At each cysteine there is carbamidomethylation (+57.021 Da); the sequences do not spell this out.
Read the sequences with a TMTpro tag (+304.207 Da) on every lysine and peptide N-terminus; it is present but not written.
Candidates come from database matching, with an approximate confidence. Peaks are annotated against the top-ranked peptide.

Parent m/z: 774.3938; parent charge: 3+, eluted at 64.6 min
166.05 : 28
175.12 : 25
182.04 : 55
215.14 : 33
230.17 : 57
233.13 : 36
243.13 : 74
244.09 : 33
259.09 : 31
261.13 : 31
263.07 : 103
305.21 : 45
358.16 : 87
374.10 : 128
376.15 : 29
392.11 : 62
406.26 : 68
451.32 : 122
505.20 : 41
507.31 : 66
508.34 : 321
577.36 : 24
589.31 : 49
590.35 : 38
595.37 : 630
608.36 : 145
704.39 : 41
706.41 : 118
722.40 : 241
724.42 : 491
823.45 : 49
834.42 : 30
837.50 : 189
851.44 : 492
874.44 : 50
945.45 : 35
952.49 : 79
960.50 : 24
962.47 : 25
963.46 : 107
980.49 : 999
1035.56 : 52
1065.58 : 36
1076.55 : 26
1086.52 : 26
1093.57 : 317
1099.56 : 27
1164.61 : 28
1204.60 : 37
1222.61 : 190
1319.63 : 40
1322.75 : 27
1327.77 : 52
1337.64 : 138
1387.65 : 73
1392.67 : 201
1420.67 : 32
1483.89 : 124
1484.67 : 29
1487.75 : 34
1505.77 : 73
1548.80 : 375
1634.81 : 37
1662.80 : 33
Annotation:
int. EL-28: 215.14
int. M(+15.99)L-28: 233.13
int. EL: 243.13
int. NE: 244.09
int. EE: 259.09
int. M(+15.99)L: 261.13
int. DM(+15.99): 263.07
whole tag: 305.21
int. LED: 358.16
int. EDM(+15.99)-18: 374.10
int. DM(+15.99)L: 376.15
int. EDM(+15.99): 392.11
b1: 406.26
y1: 451.32
int. LEDM(+15.99): 505.20
b2: 507.31
y2: 508.34
y3-18: 577.36
b3-18: 590.35
y3: 595.37
b3: 608.36
b4-18: 704.39
y4-18: 706.41
b4: 722.40
y4: 724.42
a5: 823.45
b5-17: 834.42
y5: 837.50
b5: 851.44
a6: 952.49
b6-18: 962.47
b6-17: 963.46
b6: 980.49
y7-64: 1035.56
a7: 1065.58
b7-17: 1076.55
b7: 1093.57
y7: 1099.56
y8-64: 1164.61
b8-18: 1204.60
b8: 1222.61
b9-18: 1319.63
b9: 1337.64
b10-64: 1420.67
b10: 1484.67
b12-64: 1662.80
Call: TTTNEELEDM(+15.99)LESGK - very high, 99%
Elemental formula: C84[13C]14H163N19[15N]4O38S
Calculated mass: 2320.1601 Da
Mass error: -0.2 ppm
Bond coverage: 14 of 14
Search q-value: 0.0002
Protein: Syntaxin-1B (Stx1b, P61265)
Taxon: Rattus norvegicus
Precursor neutral mass: 2320.160 Da
Residues the ladder does not order: none

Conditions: The sample originates from Rattus norvegicus. Digestion was done with trypsin. The mass spectrometer was Q Exactive HF.